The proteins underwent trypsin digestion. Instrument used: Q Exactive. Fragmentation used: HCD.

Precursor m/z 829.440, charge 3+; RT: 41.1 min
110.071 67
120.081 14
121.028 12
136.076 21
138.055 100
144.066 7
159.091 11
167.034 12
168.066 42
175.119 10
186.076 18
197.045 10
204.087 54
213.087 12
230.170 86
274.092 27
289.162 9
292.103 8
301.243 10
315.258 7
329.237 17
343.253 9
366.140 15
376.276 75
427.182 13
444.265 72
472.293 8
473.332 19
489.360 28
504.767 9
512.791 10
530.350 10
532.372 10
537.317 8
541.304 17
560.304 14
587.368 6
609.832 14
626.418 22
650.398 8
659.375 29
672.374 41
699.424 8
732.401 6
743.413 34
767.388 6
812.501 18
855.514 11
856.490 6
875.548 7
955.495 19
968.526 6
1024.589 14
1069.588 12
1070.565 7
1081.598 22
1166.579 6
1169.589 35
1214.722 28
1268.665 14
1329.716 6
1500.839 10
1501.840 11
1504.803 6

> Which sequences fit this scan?
[TMT6plex]-VDIDAPDVDVHGPDWHLK[TMT6plex]
Confidence: 99%
Close rivals: none

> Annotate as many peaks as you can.
| m/z | ion |
|---|---|
| 230.170 | intact tag |
| 376.276 | y1 |
| 444.265 | b2 |
| 110.071 | Imm-H |
| 672.374 | b4 |
| 1169.589 | b9 |
| 743.413 | b5 |
| 489.360 | y2 |
| 1081.598 | y7 |
| 626.418 | y3 |
| 955.495 | b7 |
| 812.501 | y4 |
| 541.304 | y7(2+) |
| 329.237 | b1 |
| 1268.665 | b10 |
| 609.832 | y8(2+) |
| 427.182 | int. PDVD |
| 213.087 | int. PD |
| 159.091 | Imm-W |
| 301.243 | a1 |
| 512.791 | y6(2+) |

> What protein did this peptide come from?
Neuroblast differentiation-associated protein AHNAK (AHNAK, Q09666), residues 731 to 748.

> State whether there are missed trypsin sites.
No missed cleavages.

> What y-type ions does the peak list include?
y1, y2, y3, y4, y6, y7 and y8.

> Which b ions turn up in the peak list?
b1, b2, b4, b5, b7, b9 and b10.